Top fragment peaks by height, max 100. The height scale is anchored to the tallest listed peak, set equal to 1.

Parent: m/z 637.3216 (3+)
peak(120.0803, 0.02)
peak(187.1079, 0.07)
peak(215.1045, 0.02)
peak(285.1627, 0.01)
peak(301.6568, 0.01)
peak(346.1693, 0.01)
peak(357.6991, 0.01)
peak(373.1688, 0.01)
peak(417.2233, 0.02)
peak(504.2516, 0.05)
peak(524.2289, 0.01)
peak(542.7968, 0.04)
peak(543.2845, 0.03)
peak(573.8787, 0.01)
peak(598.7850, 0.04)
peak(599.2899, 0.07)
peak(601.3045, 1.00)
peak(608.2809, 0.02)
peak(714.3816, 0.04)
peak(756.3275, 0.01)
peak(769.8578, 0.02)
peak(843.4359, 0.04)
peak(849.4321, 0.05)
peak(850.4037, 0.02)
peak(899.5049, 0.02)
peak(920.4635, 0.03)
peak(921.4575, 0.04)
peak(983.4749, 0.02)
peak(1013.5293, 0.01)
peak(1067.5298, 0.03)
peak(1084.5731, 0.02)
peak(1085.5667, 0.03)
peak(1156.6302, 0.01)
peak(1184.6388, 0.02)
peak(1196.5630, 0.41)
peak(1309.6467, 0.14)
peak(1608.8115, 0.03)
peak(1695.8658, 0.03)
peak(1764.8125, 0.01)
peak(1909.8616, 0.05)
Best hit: DVANAHIQAFEIPSANGR - 99%
Modified residues: none; Calculated mass: 1908.9442 Da; Mass error: -0.7 ppm; Matched intensity: 80%; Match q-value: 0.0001; Neutral mass: 1908.943 Da
Labelled peaks:
417.2233: y4
504.2516: y5
601.3045: y6
714.3816: y7
357.6991: y7^2
843.4359: y8
1695.8658: y16
215.1045: b2
608.2809: b6
849.4321: b8
920.4635: b9
1067.5298: b10
1196.5630: b11
598.7850: b11^2
1309.6467: b12
187.1079: a2
120.0803: immonium F

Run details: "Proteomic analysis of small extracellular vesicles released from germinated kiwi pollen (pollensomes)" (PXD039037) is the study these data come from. Organism of origin: Actinidia chinensis. Extracellular vesicles (pollensomes) were isolated from the medium of kiwi pollen germinated in vitro and profiled by proteomics. The aim was to characterise the vesicle proteome and its markers such as ALIX homolog. EVs pelleted by ultracentrifugation (100000 g) from germination medium, lysed in RIPA, S-trap trypsin digestion, RP-HPLC (C18 microflow) on TripleTOF 6600+, data-dependent acquisition (Top 30). Recorded for this sample: material: extracellular vesicles from pollen; treatment: germinated pollen; medium: germination medium (10% sucrose, boric acid, calcium nitrate). The sample was digested using trypsin. Data were collected on TripleTOF 6600.